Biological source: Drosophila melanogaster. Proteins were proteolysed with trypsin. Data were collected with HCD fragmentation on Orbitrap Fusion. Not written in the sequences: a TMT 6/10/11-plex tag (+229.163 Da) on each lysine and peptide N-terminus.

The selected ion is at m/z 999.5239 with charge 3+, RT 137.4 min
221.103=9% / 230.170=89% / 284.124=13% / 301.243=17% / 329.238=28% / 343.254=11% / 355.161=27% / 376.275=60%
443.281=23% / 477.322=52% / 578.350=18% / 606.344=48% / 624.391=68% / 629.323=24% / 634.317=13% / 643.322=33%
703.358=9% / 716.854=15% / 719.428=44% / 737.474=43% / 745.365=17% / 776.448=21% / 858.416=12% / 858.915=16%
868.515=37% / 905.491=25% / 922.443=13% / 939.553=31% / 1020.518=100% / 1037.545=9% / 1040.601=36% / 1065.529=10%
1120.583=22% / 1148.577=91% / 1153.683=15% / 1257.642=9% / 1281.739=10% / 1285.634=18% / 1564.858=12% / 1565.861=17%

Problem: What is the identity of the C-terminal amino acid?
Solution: It is lysine (K).

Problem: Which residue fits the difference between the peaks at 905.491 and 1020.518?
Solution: Gap of 115.027 observed, consistent with residue mass 115.027 for aspartate (D).

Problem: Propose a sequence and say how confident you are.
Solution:
1. VNYLGEDQHFGPEQLTAMLFTK, probability 0.99

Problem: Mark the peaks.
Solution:
230.170: tag ion
284.124: internal GPE
301.243: a1
329.238: b1
355.161: internal PEQ
376.275: y1
443.281: b2
477.322: y2
578.350: a3
606.344: b3
624.391: y3
634.317: b9-H2O^2+
643.322: b9^2+
716.854: b10^2+
719.428: b4
737.474: y4
745.365: b11^2+
776.448: b5
858.416: b13^2+
858.915: b13^2+ isotope
868.515: y5
905.491: b6
922.443: b14^2+
939.553: y6
1020.518: b7
1040.601: y7
1120.583: a8
1148.577: b8
1153.683: y8
1257.642: a9
1281.739: y9
1285.634: b9
1564.858: y12
1565.861: y12 isotope

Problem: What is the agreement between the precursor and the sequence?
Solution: A theoretical m/z of 999.5246 puts the error at -0.7 ppm.